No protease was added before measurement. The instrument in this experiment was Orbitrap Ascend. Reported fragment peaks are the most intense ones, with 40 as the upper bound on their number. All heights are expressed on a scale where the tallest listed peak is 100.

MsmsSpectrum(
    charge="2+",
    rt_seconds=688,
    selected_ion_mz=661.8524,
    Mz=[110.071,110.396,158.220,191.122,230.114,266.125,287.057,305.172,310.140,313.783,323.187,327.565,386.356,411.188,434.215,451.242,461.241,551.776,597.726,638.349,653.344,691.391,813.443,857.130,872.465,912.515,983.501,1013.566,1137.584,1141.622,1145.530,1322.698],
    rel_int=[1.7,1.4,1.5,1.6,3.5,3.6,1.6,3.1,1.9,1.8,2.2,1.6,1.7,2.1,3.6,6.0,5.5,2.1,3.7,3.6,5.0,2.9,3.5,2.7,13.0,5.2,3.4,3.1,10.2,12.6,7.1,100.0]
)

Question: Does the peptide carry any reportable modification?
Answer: Modifications to report: none.

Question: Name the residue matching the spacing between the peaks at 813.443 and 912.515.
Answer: Peak-to-peak difference 99.072; matches valine (V), residue mass 99.068.

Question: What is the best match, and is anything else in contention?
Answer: GKHQPHKVTQY - 0.99

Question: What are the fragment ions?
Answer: precursor (1322.70); y7 (872.47); b10 (1141.62); y9 (1137.58); b4 (451.24); b8 (912.52); precursor-NH3++ (653.34); y5 (638.35); b4-NH3 (434.22); b7 (813.44); y8-NH3 (983.50); b9 (1013.57); b3-H2O (305.17); internal-PHKVTQ (691.39); b3 (323.19); y3 (411.19); y2 (310.14); H immonium (110.07)

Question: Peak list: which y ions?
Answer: y2, y3, y5, y7 and y9.

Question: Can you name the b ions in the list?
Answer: b3, b4, b7, b8, b9 and b10.

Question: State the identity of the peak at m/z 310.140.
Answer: The identity of the m/z 310.140 peak is y2: the last 2 residues (QY), charge 1+.